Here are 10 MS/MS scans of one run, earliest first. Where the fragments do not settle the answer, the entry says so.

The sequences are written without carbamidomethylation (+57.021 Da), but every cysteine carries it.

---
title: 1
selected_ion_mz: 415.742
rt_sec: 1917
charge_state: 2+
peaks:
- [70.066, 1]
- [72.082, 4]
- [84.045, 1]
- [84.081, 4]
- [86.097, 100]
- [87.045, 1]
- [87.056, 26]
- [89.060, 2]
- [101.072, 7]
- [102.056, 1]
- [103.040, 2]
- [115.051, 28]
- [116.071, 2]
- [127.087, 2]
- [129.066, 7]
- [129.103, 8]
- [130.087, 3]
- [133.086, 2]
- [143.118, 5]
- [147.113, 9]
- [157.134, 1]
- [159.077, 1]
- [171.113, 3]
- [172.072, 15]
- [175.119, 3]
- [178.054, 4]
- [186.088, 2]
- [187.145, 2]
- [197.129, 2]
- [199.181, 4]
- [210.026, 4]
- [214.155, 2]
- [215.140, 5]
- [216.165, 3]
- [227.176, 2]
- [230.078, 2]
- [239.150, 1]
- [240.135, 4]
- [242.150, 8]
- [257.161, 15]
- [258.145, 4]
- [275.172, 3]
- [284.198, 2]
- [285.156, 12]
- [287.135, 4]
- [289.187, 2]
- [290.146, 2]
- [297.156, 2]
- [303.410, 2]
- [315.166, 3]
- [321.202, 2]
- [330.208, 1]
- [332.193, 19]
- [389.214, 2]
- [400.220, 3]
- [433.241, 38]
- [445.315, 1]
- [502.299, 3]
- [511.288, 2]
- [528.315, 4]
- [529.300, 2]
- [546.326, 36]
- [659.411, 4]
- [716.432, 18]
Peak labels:
| m/z | ion |
|---|---|
| 147.113 | y1 |
| 275.172 | y2 |
| 332.193 | y3 |
| 433.241 | y4 |
| 546.326 | y5 |
| 659.411 | y6 |
| 330.208 | y6 2+ |
| 716.432 | y7 |
| 115.051 | b1 |
| 172.072 | b2 |
| 285.156 | b3 |
| 129.103 | y1-H2O |
| 130.087 | y1-NH3 |
| 258.145 | y2-NH3 |
| 315.166 | y3-NH3 |
| 528.315 | y5-H2O |
| 529.300 | y5-NH3 |
| 321.202 | y6-H2O 2+ |
| 87.056 | a1 |
| 257.161 | a3 |
| 143.118 | internal GL-CO |
| 159.077 | internal TG |
| 171.113 | internal GL |
| 186.088 | internal GQ |
| 187.145 | internal LT-CO |
| 197.129 | internal LT-H2O |
| 199.181 | internal LL-CO |
| 215.140 | internal LT |
| 227.176 | internal LL |
| 284.198 | internal GLL |
| 287.135 | internal TGQ |
| 400.220 | internal LTGQ |
| 84.045 | Q-NH3 immonium |
| 84.081 | K-NH3 immonium |
| 86.097 | L/I immonium |
| 101.072 | Q immonium |
Putative peptide: [Carbamyl]-AGLLTGQK
Confidence in the match: highly likely, 90%
Other possibilities: -
Share of listed intensity explained: 85%
Bond coverage: 7 of 7
Species: Candidatus Nitrospira
Neutral mass: 829.469 Da
Residues whose order the peaks leave open: none

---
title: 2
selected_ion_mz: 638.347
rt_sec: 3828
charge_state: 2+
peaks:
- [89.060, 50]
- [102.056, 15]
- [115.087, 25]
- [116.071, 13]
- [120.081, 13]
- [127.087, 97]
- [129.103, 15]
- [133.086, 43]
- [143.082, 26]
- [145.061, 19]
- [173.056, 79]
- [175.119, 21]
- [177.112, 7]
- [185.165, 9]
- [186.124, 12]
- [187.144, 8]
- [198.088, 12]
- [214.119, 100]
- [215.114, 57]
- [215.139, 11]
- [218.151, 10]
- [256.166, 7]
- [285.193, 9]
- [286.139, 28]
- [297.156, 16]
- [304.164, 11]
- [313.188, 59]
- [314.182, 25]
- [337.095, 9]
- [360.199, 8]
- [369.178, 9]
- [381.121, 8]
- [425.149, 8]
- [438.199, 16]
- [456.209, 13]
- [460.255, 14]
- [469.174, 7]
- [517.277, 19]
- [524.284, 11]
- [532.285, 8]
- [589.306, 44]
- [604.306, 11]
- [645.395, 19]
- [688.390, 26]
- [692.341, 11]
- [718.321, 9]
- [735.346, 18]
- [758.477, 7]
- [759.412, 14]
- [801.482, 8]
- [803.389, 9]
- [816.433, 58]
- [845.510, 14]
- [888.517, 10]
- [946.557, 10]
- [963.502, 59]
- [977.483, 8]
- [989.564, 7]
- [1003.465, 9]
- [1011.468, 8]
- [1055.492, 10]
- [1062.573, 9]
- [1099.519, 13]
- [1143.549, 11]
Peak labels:
| m/z | ion |
|---|---|
| 175.119 | y1 |
| 360.199 | y3 |
| 532.285 | y5 |
| 589.306 | y6 |
| 759.412 | y8 |
| 816.433 | y9 |
| 963.502 | y10 |
| 1062.573 | y11 |
| 214.119 | b2 |
| 313.188 | b3 |
| 460.255 | b4 |
| 517.277 | b5 |
| 186.124 | a2 |
| 285.193 | a3 |
| 304.164 | internal VFG |
| 120.081 | F immonium |
Putative peptide: [Carbamyl]-AVVFGAVGTAGQR
Confidence in the match: highly likely, 90%
Other possibilities: -
Share of listed intensity explained: 35%
Bond coverage: 8 of 12
Species: Candidatus Nitrospira
Neutral mass: 1274.679 Da
Residues whose order the peaks leave open: A1-V2, A6-V7, T9-A10, G11-Q12

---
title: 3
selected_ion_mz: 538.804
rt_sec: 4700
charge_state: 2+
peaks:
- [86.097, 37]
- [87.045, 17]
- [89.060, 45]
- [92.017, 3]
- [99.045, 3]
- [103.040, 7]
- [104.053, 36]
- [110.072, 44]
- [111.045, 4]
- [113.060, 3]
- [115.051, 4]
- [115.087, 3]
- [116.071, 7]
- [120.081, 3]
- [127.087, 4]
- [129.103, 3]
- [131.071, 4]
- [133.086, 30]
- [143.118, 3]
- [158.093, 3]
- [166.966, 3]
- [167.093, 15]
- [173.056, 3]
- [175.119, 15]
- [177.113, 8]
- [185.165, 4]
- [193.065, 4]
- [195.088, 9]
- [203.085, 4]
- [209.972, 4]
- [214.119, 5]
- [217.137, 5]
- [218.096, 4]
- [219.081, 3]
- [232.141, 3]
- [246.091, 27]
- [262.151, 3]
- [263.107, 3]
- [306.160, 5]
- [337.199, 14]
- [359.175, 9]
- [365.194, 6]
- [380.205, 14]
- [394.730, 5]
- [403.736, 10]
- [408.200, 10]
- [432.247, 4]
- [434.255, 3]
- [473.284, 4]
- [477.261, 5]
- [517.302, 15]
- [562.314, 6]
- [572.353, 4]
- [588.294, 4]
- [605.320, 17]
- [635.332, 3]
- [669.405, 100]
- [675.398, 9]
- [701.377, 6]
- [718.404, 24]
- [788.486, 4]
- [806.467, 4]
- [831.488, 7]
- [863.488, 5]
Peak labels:
| m/z | ion |
|---|---|
| 175.119 | y1 |
| 232.141 | y2 |
| 473.284 | y4 |
| 572.353 | y5 |
| 669.405 | y6 |
| 806.467 | y7 |
| 403.736 | y7 2+ |
| 863.488 | y8 |
| 432.247 | y8 2+ |
| 214.119 | b2 |
| 408.200 | b4 |
| 158.093 | y1-NH3 |
| 380.205 | a4 |
| 86.097 | L/I immonium |
| 110.072 | H immonium |
Putative peptide: [Carbamyl]-GLGHPVQLGR
Confidence in the match: more likely than not, 80%
Other possibilities: another sequence or form (less likely, 20%)
Neutral mass: 1075.593 Da

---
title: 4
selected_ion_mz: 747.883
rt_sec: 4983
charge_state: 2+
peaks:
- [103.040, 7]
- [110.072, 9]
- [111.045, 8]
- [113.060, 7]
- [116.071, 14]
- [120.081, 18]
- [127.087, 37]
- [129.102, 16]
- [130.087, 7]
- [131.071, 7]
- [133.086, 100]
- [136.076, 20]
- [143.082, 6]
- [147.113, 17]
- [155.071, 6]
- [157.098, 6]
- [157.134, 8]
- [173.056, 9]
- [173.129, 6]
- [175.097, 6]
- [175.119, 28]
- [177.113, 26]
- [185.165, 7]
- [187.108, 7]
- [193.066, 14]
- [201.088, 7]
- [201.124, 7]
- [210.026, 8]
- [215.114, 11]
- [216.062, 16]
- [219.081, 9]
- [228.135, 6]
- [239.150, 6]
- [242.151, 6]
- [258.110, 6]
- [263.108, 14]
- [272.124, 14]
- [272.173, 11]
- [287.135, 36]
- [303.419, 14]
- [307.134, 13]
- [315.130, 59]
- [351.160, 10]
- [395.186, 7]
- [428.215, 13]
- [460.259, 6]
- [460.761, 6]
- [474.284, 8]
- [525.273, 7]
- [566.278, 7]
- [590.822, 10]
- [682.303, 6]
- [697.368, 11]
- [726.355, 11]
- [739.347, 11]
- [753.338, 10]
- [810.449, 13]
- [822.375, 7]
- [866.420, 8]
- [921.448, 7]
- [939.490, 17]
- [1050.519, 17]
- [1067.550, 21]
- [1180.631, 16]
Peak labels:
| m/z | ion |
|---|---|
| 147.113 | y1 |
| 697.368 | y6 |
| 810.449 | y7 |
| 939.490 | y8 |
| 1067.550 | y9 |
| 1180.631 | y10 |
| 590.822 | y10 2+ |
| 216.062 | b2 |
| 315.130 | b3 |
| 428.215 | b4 |
| 129.102 | y1-H2O |
| 130.087 | y1-NH3 |
| 1050.519 | y9-NH3 |
| 525.273 | y9-H2O 2+ |
| 287.135 | a3 |
| 110.072 | H immonium |
Putative peptide: [Carbamyl]-GDVIQEINHEAVK
Confidence in the match: more likely than not, 80%
Other possibilities: another sequence or form (less likely, 20%)
Neutral mass: 1493.751 Da

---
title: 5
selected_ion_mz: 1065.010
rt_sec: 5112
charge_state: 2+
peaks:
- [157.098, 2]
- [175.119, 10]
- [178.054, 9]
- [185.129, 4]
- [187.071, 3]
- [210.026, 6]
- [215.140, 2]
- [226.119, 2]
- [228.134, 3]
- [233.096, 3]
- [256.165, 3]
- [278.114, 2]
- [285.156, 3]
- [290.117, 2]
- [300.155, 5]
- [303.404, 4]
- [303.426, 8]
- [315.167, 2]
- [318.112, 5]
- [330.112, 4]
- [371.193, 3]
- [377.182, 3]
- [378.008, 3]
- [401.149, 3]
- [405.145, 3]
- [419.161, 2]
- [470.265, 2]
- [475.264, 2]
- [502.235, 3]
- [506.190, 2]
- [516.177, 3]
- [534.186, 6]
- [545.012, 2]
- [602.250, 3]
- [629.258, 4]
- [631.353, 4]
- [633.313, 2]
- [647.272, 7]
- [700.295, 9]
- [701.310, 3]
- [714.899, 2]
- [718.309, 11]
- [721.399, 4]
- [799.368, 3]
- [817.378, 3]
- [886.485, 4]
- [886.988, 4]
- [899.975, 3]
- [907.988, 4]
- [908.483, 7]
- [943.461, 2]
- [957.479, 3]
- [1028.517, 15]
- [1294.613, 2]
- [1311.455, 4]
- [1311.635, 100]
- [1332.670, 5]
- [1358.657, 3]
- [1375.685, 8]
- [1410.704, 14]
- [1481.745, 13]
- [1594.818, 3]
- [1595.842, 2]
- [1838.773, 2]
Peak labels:
| m/z | ion |
|---|---|
| 175.119 | y1 |
| 475.264 | y4 |
| 631.353 | y6 |
| 957.479 | y8 |
| 1028.517 | y9 |
| 1311.635 | y12 |
| 1410.704 | y13 |
| 1481.745 | y14 |
| 1594.818 | y15 |
| 405.145 | b4 |
| 534.186 | b5 |
| 647.272 | b6 |
| 718.309 | b7 |
| 817.378 | b8 |
| 1294.613 | y12-NH3 |
| 330.112 | b3-H2O |
| 516.177 | b5-H2O |
| 629.258 | b6-H2O |
| 700.295 | b7-H2O |
| 799.368 | b8-H2O |
| 506.190 | a5 |
| 157.098 | internal GV |
| 185.129 | internal LA |
| 187.071 | internal GE |
| 228.134 | internal VQ |
| 233.096 | internal TM |
| 285.156 | internal GVQ |
| 290.117 | internal TMG |
| 300.155 | internal GEL |
| 318.112 | internal MGE |
| 371.193 | internal GELA |
| 419.161 | internal TMGE |
Putative peptide: DTMGELAVPADAYYGVQTAR picked at isotope +1
Confidence in the match: almost certain, 99%
Other possibilities: -
Share of listed intensity explained: 69%
Bond coverage: 10 of 19
Species: Candidatus Nitrospira
Neutral mass: 2128.005 Da (M+1 peak)
Residues whose order the peaks leave open: D1-G4, P9-D11, G15-V16, Q17-A19

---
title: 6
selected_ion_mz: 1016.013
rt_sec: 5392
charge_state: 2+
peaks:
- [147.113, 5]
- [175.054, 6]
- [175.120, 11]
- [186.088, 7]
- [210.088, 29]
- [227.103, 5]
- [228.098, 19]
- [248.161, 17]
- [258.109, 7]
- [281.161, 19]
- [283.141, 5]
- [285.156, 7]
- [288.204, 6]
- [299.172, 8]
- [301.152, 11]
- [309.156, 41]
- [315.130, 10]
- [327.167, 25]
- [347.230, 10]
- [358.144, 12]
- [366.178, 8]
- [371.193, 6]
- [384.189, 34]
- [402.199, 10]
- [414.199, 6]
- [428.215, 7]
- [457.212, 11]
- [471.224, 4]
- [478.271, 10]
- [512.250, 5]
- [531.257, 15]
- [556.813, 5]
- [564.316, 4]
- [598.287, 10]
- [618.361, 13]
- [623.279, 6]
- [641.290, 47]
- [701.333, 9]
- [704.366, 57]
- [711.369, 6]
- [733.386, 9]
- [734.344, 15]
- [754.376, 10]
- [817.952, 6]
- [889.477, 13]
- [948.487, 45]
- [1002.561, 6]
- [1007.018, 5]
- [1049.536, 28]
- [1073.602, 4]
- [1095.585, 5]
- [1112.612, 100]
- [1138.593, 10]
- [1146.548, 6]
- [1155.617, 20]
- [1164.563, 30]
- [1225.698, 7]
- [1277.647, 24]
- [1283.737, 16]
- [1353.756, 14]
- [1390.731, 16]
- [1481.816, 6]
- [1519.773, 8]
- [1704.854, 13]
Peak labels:
| m/z | ion |
|---|---|
| 147.113 | y1 |
| 248.161 | y2 |
| 347.230 | y3 |
| 478.271 | y4 |
| 704.366 | y6 |
| 948.487 | y8 |
| 1049.536 | y9 |
| 1164.563 | y10 |
| 1277.647 | y11 |
| 1390.731 | y12 |
| 1519.773 | y13 |
| 1704.854 | y15 |
| 228.098 | b2 |
| 327.167 | b3 |
| 384.189 | b4 |
| 512.250 | b5 |
| 641.290 | b6 |
| 754.376 | b7 |
| 1146.548 | y10-H2O |
| 210.088 | b2-H2O |
| 309.156 | b3-H2O |
| 366.178 | b4-H2O |
| 623.279 | b6-H2O |
| 299.172 | a3 |
| 186.088 | internal GQ |
| 227.103 | internal PE |
| 258.109 | internal QE |
| 285.156 | internal VGQ |
| 315.130 | internal GQE |
| 358.144 | internal PEM |
| 371.193 | internal QEL |
| 414.199 | internal VGQE |
| 428.215 | internal GQEL |
| 457.212 | internal PEMV |
| 471.224 | internal PFPE |
| 701.333 | internal PFPEMV |
Putative peptide: [Carbamyl]-PSVGQELLDTPFPEMVTK
Confidence in the match: more likely than not, 80%
Other possibilities: another sequence or form (less likely, 20%)
Neutral mass: 2030.011 Da

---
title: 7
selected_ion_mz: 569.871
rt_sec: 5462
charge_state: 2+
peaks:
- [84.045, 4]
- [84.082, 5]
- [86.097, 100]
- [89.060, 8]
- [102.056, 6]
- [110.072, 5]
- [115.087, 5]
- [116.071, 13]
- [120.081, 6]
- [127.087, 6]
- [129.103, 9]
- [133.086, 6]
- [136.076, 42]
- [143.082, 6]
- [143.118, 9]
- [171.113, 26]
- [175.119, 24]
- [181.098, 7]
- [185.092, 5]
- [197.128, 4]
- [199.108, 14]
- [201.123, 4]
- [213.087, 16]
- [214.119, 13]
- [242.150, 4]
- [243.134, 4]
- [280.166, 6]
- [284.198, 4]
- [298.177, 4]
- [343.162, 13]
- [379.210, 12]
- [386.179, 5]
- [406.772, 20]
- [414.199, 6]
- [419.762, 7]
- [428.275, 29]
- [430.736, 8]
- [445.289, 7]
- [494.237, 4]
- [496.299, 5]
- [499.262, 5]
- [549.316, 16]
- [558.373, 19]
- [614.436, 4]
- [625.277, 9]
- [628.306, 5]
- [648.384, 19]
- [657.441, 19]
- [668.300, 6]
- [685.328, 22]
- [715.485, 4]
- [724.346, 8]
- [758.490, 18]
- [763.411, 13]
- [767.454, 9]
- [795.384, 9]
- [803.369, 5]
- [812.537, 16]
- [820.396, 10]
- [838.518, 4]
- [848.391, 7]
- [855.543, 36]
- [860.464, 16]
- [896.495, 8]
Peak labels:
| m/z | ion |
|---|---|
| 175.119 | y1 |
| 657.441 | y5 |
| 758.490 | y6 |
| 86.097 | L/I immonium |
Putative peptide: LPVATK[Carbamyl]LVVR
Confidence in the match: less likely, 30%
Other possibilities: another sequence or form (more likely than not, 70%)
Neutral mass: 1137.727 Da

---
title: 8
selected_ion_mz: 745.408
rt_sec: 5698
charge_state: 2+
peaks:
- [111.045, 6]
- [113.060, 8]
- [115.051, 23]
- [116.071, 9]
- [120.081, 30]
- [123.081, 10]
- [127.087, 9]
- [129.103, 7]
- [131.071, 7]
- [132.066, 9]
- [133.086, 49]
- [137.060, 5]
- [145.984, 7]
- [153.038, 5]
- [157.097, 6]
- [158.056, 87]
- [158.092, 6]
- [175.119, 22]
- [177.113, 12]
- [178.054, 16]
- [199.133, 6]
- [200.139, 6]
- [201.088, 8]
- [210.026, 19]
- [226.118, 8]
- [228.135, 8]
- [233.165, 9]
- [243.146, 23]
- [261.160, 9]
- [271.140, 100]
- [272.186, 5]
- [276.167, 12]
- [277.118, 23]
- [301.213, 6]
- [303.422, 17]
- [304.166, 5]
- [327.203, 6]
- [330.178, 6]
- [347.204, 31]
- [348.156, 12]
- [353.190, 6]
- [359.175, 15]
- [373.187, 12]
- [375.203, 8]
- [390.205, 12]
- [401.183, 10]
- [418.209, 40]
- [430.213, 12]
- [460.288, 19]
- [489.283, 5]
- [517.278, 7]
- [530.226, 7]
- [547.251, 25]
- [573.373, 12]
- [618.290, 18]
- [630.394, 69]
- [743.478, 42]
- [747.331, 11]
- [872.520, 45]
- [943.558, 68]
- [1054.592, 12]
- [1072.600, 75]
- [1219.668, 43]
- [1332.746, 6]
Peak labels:
| m/z | ion |
|---|---|
| 175.119 | y1 |
| 276.167 | y2 |
| 347.204 | y3 |
| 460.288 | y4 |
| 573.373 | y5 |
| 630.394 | y6 |
| 743.478 | y7 |
| 872.520 | y8 |
| 943.558 | y9 |
| 1072.600 | y10 |
| 1219.668 | y11 |
| 1332.746 | y12 |
| 158.056 | b1 |
| 271.140 | b2 |
| 418.209 | b3 |
| 547.251 | b4 |
| 618.290 | b5 |
| 747.331 | b6 |
| 158.092 | y1-NH3 |
| 330.178 | y3-NH3 |
| 1054.592 | y10-H2O |
| 401.183 | b3-NH3 |
| 530.226 | b4-NH3 |
| 243.146 | a2 |
| 201.088 | internal EA |
| 233.165 | internal LF-CO |
| 261.160 | internal LF |
| 277.118 | internal FE |
| 348.156 | internal FEA |
| 390.205 | internal LFE |
| 120.081 | F immonium |
Putative peptide: [Carbamyl]-NLFEAELGLIATR
Confidence in the match: highly likely, 90%
Other possibilities: -
Share of listed intensity explained: 72%
Bond coverage: 12 of 12
Species: Candidatus Nitrospira
Neutral mass: 1488.801 Da
Residues whose order the peaks leave open: none

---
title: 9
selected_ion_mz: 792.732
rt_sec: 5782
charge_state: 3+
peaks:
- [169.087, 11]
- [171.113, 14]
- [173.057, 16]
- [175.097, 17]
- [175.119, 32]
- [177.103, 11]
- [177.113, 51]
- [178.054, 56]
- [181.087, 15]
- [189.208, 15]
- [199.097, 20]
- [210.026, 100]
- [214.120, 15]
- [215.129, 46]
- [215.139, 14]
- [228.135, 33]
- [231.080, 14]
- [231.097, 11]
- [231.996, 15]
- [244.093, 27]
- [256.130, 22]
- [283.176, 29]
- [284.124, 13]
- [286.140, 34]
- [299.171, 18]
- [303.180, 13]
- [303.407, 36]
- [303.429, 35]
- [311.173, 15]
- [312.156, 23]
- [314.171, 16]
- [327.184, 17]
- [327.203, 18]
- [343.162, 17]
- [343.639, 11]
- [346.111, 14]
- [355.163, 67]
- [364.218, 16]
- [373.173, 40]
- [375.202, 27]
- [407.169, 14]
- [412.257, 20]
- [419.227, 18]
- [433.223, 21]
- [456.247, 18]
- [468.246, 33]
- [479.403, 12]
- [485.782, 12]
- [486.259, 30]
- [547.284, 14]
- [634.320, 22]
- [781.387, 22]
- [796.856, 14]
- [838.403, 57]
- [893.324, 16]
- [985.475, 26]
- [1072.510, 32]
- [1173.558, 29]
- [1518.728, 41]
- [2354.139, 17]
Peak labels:
| m/z | ion |
|---|---|
| 175.119 | y1 |
| 547.284 | y5 |
| 634.320 | y6 |
| 781.387 | y7 |
| 838.403 | y8 |
| 985.475 | y9 |
| 1072.510 | y10 |
| 1173.558 | y11 |
| 1518.728 | y14 |
| 286.140 | b2 |
| 373.173 | b3 |
| 486.259 | b4 |
| 355.163 | b3-H2O |
| 468.246 | b4-H2O |
Putative peptide: [Carbamyl]-LESLSSVVPTFTSFGFSTEAAR
Confidence in the match: highly likely, 90%
Other possibilities: -
Share of listed intensity explained: 32%
Bond coverage: 12 of 21
Species: Candidatus Nitrospira
Neutral mass: 2375.174 Da
Residues whose order the peaks leave open: L1-E2, S5-V8, P9-F11, T18-A21

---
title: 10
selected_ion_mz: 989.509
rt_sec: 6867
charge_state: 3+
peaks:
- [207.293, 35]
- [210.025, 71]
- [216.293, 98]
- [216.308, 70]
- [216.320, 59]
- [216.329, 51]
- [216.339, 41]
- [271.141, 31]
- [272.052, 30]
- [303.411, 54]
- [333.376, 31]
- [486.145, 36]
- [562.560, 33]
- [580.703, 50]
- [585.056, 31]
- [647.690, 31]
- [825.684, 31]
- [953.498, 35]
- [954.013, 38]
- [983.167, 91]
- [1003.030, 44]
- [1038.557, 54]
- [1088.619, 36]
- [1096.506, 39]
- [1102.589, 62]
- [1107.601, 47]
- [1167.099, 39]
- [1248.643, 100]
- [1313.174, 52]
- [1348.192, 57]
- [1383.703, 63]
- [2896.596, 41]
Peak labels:
| m/z | ion |
|---|---|
| 953.498 | y18 2+ |
| 1003.030 | y19 2+ |
| 1038.557 | y20 2+ |
| 1102.589 | y21 2+ |
| 1167.099 | y22 2+ |
| 1248.643 | y23 2+ |
| 1348.192 | y25 2+ |
| 1383.703 | y26 2+ |
| 271.141 | b3 |
| 983.167 | prec-H2O 3+ |
Putative peptide: QAAAQYEQAVLTAFREVEDSLAAVGTAR picked at isotope +1
Confidence in the match: highly likely, 90%
Other possibilities: -
Share of listed intensity explained: 36%
Bond coverage: 8 of 27
Species: Candidatus Nitrospira
Neutral mass: 2965.505 Da (M+1 peak)
Residues whose order the peaks leave open: Q1-A2, A4-Q5, L11-R28

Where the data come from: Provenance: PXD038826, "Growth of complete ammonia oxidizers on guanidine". Taxon: Candidatus Nitrospira inopinata. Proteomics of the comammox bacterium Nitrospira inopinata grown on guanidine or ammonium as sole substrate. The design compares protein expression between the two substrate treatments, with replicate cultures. Protein digestion was performed with trypsin. Peptides were fragmented with HCD and the spectra were recorded on Q Exactive HF.